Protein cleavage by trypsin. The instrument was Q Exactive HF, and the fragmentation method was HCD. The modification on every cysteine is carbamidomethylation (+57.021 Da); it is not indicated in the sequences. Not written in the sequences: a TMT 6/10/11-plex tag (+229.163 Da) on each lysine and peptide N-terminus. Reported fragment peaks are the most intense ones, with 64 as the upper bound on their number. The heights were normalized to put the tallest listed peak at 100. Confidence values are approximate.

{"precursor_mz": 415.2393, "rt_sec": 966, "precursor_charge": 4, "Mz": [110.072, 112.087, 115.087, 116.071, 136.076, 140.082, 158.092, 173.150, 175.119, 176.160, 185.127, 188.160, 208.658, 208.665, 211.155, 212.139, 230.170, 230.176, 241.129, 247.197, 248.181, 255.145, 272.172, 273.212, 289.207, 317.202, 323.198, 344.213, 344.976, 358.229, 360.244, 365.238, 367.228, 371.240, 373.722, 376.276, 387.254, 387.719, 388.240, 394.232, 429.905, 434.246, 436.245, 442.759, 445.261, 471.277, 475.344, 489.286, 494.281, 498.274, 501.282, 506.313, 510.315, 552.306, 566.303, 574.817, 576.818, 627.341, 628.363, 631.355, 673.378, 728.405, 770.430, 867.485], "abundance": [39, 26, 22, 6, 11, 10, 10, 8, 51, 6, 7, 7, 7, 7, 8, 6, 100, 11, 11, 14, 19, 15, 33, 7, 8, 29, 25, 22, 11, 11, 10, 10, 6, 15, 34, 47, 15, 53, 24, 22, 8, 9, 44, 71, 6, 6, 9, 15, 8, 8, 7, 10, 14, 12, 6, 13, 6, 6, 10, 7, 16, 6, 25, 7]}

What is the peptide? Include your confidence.
#1 SATREPPYRVPR (confidence 0.99)

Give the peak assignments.
y1 = 175.119; y2 = 272.172; y3 = 371.240; y6++ = 394.232; y7++ = 442.759; b1 = 317.202; b2 = 388.240; b3 = 489.286; b4++ = 323.198; b5++ = 387.719; b6++ = 436.245; b8++ = 566.303; b9+++ = 429.905; y1-NH3 = 158.092; y2-NH3 = 255.145; y4-NH3 = 510.315; y5-NH3 = 673.378; y6-NH3 = 770.430; y7-NH3 = 867.485; y7-NH3++ = 434.246; y8-H2O++ = 498.274; y9-NH3++ = 576.818; y10-NH3++ = 627.341; b3-H2O = 471.277; b4-NH3 = 628.363; a1 = 289.207; a2 = 360.244; imm. R-NH3 = 112.087; imm. Y = 136.076; whole tag = 230.170

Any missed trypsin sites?
2 in total, after R4 and R9.